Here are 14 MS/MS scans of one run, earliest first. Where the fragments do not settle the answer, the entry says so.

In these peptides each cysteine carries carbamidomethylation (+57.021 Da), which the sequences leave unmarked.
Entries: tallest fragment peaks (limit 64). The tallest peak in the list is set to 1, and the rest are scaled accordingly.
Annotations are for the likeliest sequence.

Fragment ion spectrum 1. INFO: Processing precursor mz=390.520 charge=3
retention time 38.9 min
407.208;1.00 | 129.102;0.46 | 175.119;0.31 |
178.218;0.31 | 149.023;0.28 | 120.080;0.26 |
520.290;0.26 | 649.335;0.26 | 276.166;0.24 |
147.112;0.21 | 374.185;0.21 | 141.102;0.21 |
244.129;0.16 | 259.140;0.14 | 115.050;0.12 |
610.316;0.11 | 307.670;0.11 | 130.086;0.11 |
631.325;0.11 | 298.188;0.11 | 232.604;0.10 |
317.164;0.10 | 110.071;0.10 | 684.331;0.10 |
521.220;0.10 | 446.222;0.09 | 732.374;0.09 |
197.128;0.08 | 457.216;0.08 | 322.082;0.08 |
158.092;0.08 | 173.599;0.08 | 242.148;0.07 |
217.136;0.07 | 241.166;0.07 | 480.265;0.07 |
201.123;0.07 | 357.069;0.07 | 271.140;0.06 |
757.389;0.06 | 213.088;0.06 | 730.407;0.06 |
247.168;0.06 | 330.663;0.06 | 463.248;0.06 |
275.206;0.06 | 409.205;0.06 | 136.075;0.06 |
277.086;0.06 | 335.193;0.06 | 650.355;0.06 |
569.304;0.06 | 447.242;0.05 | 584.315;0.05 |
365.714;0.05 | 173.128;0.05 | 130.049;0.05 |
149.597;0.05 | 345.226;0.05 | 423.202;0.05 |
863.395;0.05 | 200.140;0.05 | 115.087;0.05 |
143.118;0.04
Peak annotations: 158.09 -> y1-NH3, 175.12 -> y1, 259.14 -> y2-NH3, 276.17 -> y2, 374.19 -> b2, 407.21 -> y3, 520.29 -> y4, 521.22 -> b3, 631.33 -> y5-H2O, 649.34 -> y5, 732.37 -> y6-CH4SO
Candidate peptides: {"K[GG]MM[Oxidation]EIMTR": 0.98}
Backbone bonds with an ion: 6 of 7; Protein: Small ribosomal subunit protein eS1 (RPS3A, P61247)

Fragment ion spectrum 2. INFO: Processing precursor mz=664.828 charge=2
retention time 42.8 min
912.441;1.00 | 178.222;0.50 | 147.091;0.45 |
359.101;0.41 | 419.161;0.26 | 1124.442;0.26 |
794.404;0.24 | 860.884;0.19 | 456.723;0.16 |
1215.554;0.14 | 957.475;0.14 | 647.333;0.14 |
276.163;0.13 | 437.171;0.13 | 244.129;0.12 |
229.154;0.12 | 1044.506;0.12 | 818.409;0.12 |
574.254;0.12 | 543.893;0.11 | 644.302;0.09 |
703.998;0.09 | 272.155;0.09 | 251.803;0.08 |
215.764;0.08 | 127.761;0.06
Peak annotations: 647.33 -> y4, 794.40 -> y5, 957.48 -> y6, 1044.51 -> y7, 1215.55 -> y9
Candidate peptides: {"IGNSYFK[GG]EEK": 0.45, "IGNSYFKEEK[GG]": 0.45}
Protein: Stress-induced-phosphoprotein 1 (STIP1, P31948)

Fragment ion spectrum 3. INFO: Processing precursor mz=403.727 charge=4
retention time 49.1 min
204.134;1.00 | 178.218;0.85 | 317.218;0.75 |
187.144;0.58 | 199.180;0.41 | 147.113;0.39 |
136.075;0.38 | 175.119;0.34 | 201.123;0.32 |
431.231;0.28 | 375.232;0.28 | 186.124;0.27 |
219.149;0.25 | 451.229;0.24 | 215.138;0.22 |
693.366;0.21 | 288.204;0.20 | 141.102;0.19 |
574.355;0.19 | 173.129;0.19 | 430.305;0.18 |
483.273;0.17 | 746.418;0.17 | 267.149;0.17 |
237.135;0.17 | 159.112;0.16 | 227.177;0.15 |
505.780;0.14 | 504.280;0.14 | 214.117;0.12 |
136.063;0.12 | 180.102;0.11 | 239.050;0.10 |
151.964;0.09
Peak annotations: 147.11 -> y1, 159.11 -> y3²⁺, 186.12 -> y2-H2O, 199.18 -> a2, 204.13 -> y2, 227.18 -> b2, 317.22 -> y3, 430.31 -> y4, 574.36 -> y6, 693.37 -> y12²⁺
Candidate peptides: {"LLM[Oxidation]HGK[GG]EVGSIIGK": 0.90}
Backbone bonds with an ion: 6 of 13

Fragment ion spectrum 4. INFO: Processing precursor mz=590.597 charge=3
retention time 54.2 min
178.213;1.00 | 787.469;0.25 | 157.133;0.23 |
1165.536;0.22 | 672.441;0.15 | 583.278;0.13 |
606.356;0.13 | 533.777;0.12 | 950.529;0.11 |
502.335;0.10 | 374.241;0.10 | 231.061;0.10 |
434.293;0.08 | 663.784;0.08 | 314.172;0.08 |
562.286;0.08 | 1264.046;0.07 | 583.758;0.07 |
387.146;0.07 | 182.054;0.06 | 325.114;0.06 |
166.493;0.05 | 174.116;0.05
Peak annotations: 157.13 -> a2, 314.17 -> b3, 583.28 -> y8²⁺, 1165.54 -> y8
Candidate peptides: {"ALEMCPSCFQK[GG]ER": 0.60, "another sequence or form": 0.40}

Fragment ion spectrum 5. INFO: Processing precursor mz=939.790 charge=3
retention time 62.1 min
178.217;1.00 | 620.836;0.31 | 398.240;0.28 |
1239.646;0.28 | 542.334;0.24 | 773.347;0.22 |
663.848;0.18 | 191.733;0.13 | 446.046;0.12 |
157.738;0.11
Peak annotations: 542.33 -> y5, 663.85 -> y13²⁺, 1239.65 -> y12
Candidate peptides: {"NTQK[GG]YLQEEENSPPSDSTIPGIQK": 0.60, "another sequence or form": 0.40}

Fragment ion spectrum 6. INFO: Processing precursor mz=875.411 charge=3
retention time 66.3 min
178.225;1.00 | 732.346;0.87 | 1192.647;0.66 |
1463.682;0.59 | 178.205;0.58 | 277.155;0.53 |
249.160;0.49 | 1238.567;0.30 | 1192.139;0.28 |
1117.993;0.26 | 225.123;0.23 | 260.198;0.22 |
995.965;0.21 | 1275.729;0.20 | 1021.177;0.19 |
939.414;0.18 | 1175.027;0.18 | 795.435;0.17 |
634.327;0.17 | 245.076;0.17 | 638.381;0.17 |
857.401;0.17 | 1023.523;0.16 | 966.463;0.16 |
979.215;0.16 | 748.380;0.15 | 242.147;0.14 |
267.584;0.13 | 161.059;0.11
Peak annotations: 245.08 -> internal-DE, 249.16 -> a2, 260.20 -> y2, 277.16 -> b2, 732.35 -> y13²⁺, 939.41 -> y18²⁺, 995.97 -> y19²⁺, 1117.99 -> y21²⁺, 1238.57 -> y10, 1463.68 -> y13
Candidate peptides: {"LYLDELEGGGNPGASCK[GG]DTSGEIK": 0.65, "LYLDELEGGGNPGASCKDTSGEIK[GG]": 0.20}
Protein: Golgi-associated PDZ and coiled-coil motif-containing protein (GOPC, Q9HD26)

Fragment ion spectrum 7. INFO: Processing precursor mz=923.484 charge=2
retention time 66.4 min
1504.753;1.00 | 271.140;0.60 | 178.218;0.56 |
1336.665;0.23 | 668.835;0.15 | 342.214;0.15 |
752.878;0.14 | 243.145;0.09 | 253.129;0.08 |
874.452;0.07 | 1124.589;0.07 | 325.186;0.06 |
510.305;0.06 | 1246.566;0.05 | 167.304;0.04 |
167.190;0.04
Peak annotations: 325.19 -> b2-NH3, 342.21 -> b2, 510.31 -> b4, 668.84 -> y12²⁺, 752.88 -> y14²⁺, 1124.59 -> y10, 1336.67 -> y12, 1504.75 -> y14
Candidate peptides: {"VK[GG]PAPDETSFSEALLK": 0.60, "another sequence or form": 0.40}

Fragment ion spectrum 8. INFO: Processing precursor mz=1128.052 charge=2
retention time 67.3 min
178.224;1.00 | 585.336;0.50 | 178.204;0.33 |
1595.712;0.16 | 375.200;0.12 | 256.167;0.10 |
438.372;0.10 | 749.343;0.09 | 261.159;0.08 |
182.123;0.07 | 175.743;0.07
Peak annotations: 256.17 -> b3, 261.16 -> y2, 375.20 -> y3, 585.34 -> y5
Candidate peptides: {"IAAYLQSDQFCK[GG]MPINNK": 0.90}
Backbone bonds with an ion: 4 of 17; Protein: Glutathione S-transferase Mu 3 (GSTM3, P21266)

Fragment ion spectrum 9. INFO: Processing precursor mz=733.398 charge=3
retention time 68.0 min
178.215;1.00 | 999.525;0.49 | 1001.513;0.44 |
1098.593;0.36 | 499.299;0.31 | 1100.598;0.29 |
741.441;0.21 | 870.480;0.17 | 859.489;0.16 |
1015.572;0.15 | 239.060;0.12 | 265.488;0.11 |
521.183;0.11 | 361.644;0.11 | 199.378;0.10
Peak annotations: 499.30 -> y4, 741.44 -> y5, 870.48 -> y6, 999.53 -> b9, 1001.51 -> y7, 1098.59 -> b10, 1100.60 -> y8
Candidate peptides: {"KLQEQLMGAVVMEK[GG]PNIR": 0.90}
Backbone bonds with an ion: 6 of 17; Protein: Vacuolar protein sorting-associated protein 4A (VPS4A, Q9UN37)

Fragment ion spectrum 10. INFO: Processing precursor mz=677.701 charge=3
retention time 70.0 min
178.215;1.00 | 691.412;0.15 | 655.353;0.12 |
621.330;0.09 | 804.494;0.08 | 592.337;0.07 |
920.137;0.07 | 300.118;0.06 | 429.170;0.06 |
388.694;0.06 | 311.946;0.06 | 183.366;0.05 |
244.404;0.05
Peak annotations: 592.34 -> y6, 655.35 -> b6, 691.41 -> y7, 804.49 -> y8
Candidate peptides: {"K[GG]VQGGALEDSQLVAGVAFK": 0.60, "another sequence or form": 0.40}

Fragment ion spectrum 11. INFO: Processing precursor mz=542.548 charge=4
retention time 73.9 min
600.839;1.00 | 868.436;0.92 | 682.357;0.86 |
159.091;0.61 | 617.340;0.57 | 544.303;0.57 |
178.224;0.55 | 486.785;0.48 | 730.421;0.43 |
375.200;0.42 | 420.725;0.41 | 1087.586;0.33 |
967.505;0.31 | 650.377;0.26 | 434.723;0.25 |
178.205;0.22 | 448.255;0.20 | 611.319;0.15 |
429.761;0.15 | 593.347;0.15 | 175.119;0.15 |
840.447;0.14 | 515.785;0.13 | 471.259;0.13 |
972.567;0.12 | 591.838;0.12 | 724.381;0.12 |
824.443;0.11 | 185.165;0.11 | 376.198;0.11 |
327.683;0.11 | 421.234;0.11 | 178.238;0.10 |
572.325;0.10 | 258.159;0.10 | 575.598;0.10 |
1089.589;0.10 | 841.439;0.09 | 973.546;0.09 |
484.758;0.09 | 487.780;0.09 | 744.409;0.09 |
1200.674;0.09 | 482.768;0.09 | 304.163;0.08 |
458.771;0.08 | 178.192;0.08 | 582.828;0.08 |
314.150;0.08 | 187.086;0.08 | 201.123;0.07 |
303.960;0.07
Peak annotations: 159.09 -> immonium W, 175.12 -> y1, 471.26 -> y4-NH3, 600.84 -> y8²⁺, 650.38 -> y9²⁺, 744.41 -> y11²⁺, 840.45 -> b14²⁺, 868.44 -> b9, 967.51 -> b10, 1200.67 -> y8
Candidate peptides: {"[Gln->pyro-Glu]-QGGELVITSVK[GG]RWQKGQR": 0.70, "[Gln->pyro-Glu]-QGGELVITSVKRWQK[GG]GQR": 0.15}
Protein: Secreted frizzled-related protein 2 (SFRP2, Q96HF1)

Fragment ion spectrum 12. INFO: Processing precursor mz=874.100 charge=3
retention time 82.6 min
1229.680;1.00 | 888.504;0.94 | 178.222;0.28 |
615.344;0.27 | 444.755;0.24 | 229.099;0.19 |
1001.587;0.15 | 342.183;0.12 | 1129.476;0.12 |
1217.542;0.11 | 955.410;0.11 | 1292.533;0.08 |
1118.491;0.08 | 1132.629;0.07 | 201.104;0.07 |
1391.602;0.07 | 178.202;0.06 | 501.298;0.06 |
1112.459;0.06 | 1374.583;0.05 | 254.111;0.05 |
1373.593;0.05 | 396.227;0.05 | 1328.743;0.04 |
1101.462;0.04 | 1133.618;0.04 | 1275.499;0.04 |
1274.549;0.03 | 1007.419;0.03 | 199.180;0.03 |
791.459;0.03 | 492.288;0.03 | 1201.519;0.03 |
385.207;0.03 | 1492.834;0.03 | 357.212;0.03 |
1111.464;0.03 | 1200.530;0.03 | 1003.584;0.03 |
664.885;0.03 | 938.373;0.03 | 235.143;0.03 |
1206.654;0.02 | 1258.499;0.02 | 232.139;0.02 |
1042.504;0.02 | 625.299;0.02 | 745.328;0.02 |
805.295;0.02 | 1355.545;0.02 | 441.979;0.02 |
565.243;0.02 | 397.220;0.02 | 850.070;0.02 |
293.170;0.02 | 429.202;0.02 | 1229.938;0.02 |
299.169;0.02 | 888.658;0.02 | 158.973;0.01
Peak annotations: 201.10 -> internal-PM-CO, 229.10 -> internal-PM, 232.14 -> y2, 254.11 -> b3-H2O, 299.17 -> internal-LGQ, 342.18 -> internal-PML, 357.21 -> a4, 385.21 -> b4, 396.23 -> y6²⁺, 397.22 -> internal-PGK[GG], 444.76 -> y7²⁺, 492.29 -> y4, 501.30 -> y8²⁺, 615.34 -> y10²⁺, 664.89 -> y11²⁺, 791.46 -> y6, 888.50 -> y7, 1001.59 -> y8, 1111.46 -> b11-H2O, 1129.48 -> b11, 1132.63 -> y9, 1229.68 -> y10, 1275.50 -> b12-NH3, 1292.53 -> b12, 1328.74 -> y11, 1373.59 -> b13-H2O, 1374.58 -> b13-NH3, 1391.60 -> b13
Candidate peptides: {"SSPLGQNDNSEYVPMLPGK[GG]FLGR": 0.90}
Backbone bonds with an ion: 10 of 22; Protein: Insulin receptor substrate 4 (IRS4, O14654)

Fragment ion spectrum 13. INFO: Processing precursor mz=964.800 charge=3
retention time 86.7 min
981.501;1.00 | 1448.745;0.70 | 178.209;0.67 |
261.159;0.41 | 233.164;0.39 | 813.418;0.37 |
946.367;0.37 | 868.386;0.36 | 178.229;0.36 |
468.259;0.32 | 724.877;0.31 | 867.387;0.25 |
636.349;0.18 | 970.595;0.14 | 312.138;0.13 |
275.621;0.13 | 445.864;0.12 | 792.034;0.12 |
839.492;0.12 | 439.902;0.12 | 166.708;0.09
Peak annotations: 233.16 -> a2, 261.16 -> b2, 468.26 -> internal-PQK[GG], 636.35 -> internal-PQK[GG]PA, 724.88 -> y12²⁺, 981.50 -> y9, 1448.75 -> y12
Candidate peptides: {"FLVEDYCFADLAPQK[GG]PAPPLDTDR": 0.60, "another sequence or form": 0.40}

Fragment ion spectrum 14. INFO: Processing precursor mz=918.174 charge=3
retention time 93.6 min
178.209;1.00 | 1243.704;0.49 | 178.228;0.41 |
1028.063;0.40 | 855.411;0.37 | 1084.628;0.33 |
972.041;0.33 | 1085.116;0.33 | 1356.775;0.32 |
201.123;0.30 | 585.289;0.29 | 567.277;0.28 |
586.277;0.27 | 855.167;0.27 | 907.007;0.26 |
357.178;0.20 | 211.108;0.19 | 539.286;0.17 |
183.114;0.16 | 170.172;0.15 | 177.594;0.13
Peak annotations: 201.12 -> a2, 211.11 -> b2-H2O, 357.18 -> internal-ENL, 567.28 -> b5-H2O, 585.29 -> b5, 907.01 -> y15²⁺, 1028.06 -> y17²⁺, 1084.63 -> y18²⁺, 1243.70 -> y10, 1356.78 -> y11
Candidate peptides: {"EVENLILENTQLLETKNALNIVK[GG]": 0.45, "EVENLILENTQLLETK[GG]NALNIVK": 0.10, "another sequence or form": 0.45}

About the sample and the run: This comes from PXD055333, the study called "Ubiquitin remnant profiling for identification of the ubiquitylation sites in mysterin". organism=Homo sapiens. The study maps ubiquitylation sites in the ubiquitin ligase mysterin by ubiquitin remnant (K-ε-GG) profiling. HEK293T cells transiently expressed FLAG-tagged wild-type mysterin or its RING finger, RZ finger, ATPase, or combined mutants, or an empty mock control, each in duplicate. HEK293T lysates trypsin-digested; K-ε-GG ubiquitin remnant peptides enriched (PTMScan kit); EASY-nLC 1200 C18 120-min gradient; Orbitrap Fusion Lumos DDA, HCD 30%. Conditions of this sample: strain: HEK293T; material: cells; genotype: mysterin wild type overexpression; extract: K-ε-GG ubiquitin remnant peptide enrichment. Digested with trypsin. Acquisition details: instrument Orbitrap Fusion Lumos, fragmentation HCD.